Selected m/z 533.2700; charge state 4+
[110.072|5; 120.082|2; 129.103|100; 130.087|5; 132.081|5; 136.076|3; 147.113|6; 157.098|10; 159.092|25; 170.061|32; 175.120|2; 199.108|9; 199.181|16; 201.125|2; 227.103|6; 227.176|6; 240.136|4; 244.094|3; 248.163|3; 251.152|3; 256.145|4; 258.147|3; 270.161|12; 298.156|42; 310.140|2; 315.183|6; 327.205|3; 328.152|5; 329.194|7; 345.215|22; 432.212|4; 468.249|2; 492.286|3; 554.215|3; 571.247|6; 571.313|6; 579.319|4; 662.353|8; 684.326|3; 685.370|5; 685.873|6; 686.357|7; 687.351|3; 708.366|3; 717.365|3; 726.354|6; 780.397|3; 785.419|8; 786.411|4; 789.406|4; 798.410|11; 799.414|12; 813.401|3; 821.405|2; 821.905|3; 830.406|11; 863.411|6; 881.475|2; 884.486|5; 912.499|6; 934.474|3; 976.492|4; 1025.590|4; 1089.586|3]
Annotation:
a2	129.103
imm. W	159.092
y3	345.215
int IL-CO	199.181
y7-CH4SO	799.414
b7	798.410
y14(2+)	830.406
b2	157.098
int PT	199.108
y6-CH4SO	662.353
y7	863.411
int PE	227.103
y1	147.113
y6	726.354
int IL	227.176
a3	315.183
y8-CH4SO	912.499
int PET	328.152
y1-NH3	130.087
imm. H	110.072
y8	976.492
y9-CH4SO	1025.590
y5	579.319
y7(2+)	432.212
y14-NH3(2+)	821.905
y3-H2O	327.205
int PETNEI	684.326
y9	1089.586
y12(2+)	717.365
y12-H2O(2+)	708.366
b7-H2O	780.397
int NE	244.094
y4	492.286
y2	248.163
int LH	251.152
int PET-H2O	310.140
imm. F	120.082
y14-H2O(2+)	821.405
Putative peptide: GVWKPETNEILHM[Oxidation]SFPTK, probability 90%
Modifications: oxidation on M13; Formula: C97H148N24O28S; Calculated monoisotopic mass: 2129.0616 Da; Species: Homo sapiens; Precursor neutral mass: 2129.051 Da; Order not fixed by the main ion series: G1-V2, W3-K4, P5-E6, N8-E9

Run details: Sample: Homo sapiens. Proteins were proteolysed with trypsin. The method of fragmentation was HCD.